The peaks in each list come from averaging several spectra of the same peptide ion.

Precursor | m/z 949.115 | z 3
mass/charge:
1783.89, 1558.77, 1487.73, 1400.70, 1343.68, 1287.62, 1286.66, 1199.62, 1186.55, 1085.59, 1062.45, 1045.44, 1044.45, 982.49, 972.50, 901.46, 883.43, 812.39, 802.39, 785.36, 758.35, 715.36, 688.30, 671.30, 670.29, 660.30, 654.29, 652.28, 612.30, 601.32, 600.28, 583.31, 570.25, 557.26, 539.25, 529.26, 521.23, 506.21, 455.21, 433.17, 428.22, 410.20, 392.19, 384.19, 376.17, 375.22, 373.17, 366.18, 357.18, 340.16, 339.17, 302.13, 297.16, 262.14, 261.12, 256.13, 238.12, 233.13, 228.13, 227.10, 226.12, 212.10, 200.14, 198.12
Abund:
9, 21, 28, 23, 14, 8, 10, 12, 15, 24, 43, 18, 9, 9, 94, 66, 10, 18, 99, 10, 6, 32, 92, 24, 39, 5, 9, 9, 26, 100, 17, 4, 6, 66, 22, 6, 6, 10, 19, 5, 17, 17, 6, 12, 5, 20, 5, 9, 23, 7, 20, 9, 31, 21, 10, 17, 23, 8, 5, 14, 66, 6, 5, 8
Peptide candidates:
  PSATAEMPYNPQASGGSNLAVSNPELDK (very strong, 99%)
Molecular formula: C120H189N33O45S; Intensity explained: 90%; From protein: Potassium-transporting ATPase KdpC subunit (kdpC, P03961); Protein positions: 69-96; Protein's organism: Escherichia coli
Fragment annotation: internal PQ-CO = 198.12, internal NP = 212.10, internal PQ = 226.12, internal PE = 227.10, a_3 = 228.13, internal PY-CO = 233.13, b_3-H2O = 238.12, b_3 = 256.13, internal PY = 261.12, y_2 = 262.14, internal PQA = 297.16, internal TAE = 302.13, b_4-H2O = 339.17, internal NPQ = 340.16, b_4 = 357.18, internal ATAE = 373.17, y_3 = 375.22, internal PQAS = 384.19, b_5-H2O = 410.20, b_5 = 428.22, internal TAEM = 433.17, internal PELD = 455.21, internal MPYN = 506.21, a_6 = 529.26, b_6-H2O = 539.25, b_6 = 557.26, y_5-H2O = 583.31, internal PYNPQ = 600.28, y_5 = 601.32, a_7 = 660.30, b_7-H2O = 670.29, internal PYNPQA = 671.30, b_7 = 688.30, y_6 = 715.36, b_8 = 785.36, y_7 = 802.39, y_8 = 901.46, y_9 = 972.50, b_10-H2O = 1044.45, b_10-NH3 = 1045.44, b_10 = 1062.45, y_10 = 1085.59, y_11 = 1199.62, y_12 = 1286.66, y_13 = 1343.68, y_14 = 1400.70, y_15 = 1487.73, y_16 = 1558.77, y_18 = 1783.89

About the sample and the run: The sample is from Escherichia coli. Dissociation method: HCD.